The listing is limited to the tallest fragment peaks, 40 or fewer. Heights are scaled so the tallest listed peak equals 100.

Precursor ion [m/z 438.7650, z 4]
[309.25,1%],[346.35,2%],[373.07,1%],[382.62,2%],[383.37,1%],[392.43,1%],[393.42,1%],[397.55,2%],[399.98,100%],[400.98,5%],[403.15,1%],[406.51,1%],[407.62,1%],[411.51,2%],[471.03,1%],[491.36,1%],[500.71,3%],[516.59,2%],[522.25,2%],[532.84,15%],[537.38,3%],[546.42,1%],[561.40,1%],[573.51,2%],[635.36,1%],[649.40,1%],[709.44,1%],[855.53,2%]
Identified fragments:
399.98  y8²⁺
Shortlist:
1. KALESILPTAPSAGLKR: weak

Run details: The sample was prepared from Homo sapiens. Peptides were generated by digestion with trypsin. Spectra from LTQ Orbitrap Velos, fragmentation method CID. Fragments were measured at unit resolution, so match them within 0.5 m/z.